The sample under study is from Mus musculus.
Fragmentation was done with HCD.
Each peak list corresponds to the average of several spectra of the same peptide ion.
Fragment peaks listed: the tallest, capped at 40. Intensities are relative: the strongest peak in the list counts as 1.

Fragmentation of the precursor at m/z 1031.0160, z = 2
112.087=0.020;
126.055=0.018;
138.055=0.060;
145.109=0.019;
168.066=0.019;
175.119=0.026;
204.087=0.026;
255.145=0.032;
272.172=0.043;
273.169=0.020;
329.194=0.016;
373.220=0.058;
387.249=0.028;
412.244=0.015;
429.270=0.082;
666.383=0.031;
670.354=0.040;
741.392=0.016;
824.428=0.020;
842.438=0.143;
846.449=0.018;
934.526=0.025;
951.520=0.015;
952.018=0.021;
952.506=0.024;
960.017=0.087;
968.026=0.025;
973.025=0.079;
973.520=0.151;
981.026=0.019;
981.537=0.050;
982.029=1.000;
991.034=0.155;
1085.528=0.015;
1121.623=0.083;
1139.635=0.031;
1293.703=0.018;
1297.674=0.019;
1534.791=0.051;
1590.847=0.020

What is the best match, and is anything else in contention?
(itraq4)-QRPAS(ph)LVQDTAPAETPR (99%)

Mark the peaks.
175.119  y1
272.172  y2
373.220  y3
670.354  y6
741.392  y7
842.438  y8
1085.528  y10
1297.674  y12
273.169  b1
429.270  b2
255.145  y2-NH3
824.428  y8-H2O
1534.791  y15-H3PO4
412.244  b2-NH3
666.383  b5-H3PO4
1121.623  b9-H3PO4
1293.703  b11-H3PO4
1590.847  b14-H3PO4
846.449  b15-H3PO4^2
982.029  p-H3PO4^2
112.087  R-NH3 immonium
145.109  cleaved tag